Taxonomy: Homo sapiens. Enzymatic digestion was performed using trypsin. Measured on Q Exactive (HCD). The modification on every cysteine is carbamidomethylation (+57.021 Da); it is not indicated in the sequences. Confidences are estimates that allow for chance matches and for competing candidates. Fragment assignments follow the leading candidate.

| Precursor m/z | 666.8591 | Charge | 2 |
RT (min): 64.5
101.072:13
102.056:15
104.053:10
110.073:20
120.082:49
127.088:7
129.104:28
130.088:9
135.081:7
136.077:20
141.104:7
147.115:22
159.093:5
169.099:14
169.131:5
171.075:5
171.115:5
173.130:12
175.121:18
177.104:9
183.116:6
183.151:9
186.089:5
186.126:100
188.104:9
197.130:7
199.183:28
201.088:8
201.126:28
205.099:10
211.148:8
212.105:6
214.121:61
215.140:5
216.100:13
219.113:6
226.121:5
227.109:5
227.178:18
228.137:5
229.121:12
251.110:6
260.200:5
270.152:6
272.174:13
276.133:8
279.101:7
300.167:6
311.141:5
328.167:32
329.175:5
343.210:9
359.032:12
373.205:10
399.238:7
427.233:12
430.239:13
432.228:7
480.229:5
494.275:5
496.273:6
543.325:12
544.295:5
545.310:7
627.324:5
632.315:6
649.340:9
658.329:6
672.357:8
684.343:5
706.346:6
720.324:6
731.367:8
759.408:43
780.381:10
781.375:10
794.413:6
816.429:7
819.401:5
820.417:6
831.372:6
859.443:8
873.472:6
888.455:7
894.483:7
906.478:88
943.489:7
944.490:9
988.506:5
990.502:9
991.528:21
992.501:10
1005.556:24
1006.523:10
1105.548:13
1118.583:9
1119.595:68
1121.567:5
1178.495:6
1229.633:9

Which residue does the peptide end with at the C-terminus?
Arginine, written R.

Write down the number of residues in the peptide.
The peptide is 12 residues long.

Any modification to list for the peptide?
No.

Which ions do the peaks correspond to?
- y1 +R, 175.121
- y2 +P, 272.174
- y3 +A, 343.210
- y4 +S, 430.239
- y5 +L, 543.325
- y7 +SE, 759.408
- y8 +F, 906.478
- y9 +V, 1005.556
- y10 +N, 1119.595
- b2 +NV, 214.121
- b3 +N, 328.167
- b4 +V, 427.233
- b9, 990.502
- y8-H2O, 888.455
- y9-NH3, 988.506
- y9-H2O++, 494.275
- b3-NH3, 311.141
- a2, 186.126
- a3, 300.167
- a4, 399.238
- prec-NH3++, 658.329
- AP-CO internal, 141.104
- AP internal, 169.099
- LS-CO internal, 173.130
- LS-H2O internal, 183.116
- LS internal, 201.126
- imm(E), 102.056
- imm(F), 120.082

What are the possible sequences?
{"NVNVFSELSAPR": 0.99}

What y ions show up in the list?
y1, y2, y3, y4, y5, y7, y8, y9 and y10.